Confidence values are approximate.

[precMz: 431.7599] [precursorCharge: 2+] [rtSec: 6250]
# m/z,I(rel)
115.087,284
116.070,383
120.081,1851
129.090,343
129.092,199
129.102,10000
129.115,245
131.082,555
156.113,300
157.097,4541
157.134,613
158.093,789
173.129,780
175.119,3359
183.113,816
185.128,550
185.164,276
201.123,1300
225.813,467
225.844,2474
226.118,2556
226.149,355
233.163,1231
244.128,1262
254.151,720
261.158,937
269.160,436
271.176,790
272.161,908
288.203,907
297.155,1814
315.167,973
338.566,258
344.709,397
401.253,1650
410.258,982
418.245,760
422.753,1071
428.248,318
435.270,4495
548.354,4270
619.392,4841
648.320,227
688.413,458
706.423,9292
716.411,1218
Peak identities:
- y1, 175.119
- y2, 288.203
- y3, 435.270
- y4, 548.354
- y5, 619.392
- y6, 706.423
- b1, 157.097
- b2, 244.128
- b3, 315.167
- b4, 428.248
- y1-NH3, 158.093
- y2-NH3, 271.176
- y3-NH3, 418.245
- y6-H2O²⁺, 344.709
- b2-H2O, 226.118
- b3-H2O, 297.155
- a1, 129.102
- prec-H2O²⁺, 422.753
- internal AI-CO, 157.134
- internal AI, 185.128
- internal IF-CO, 233.163
- internal SAI-H2O, 254.151
- internal IF, 261.158
- internal SAI, 272.161
- immonium F, 120.081
- immonium R, 129.115
Best candidate: [Carbamyl]-LSAIFLR (fairly confident)
Chemical formula: C40H67N11O10
Calculated monoisotopic mass: 861.5072 Da
Precursor error: -2.3 ppm
Protein match: Protein polybromo-1 (PBRM1, Q86U86)
Protein's organism: Homo sapiens
Order not shown by the fragments: none

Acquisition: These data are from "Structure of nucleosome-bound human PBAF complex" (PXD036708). Organism: Homo sapiens. Sample conditions: strain: Expi293F; material: purified recombinant PBAF complex bound to acetylated nucleosome; treatment: DSS cross-linking with ADP-BeF3. Enzymatic digestion was performed using trypsin. The peptide ions were fragmented by HCD; the mass spectrometer was Q Exactive.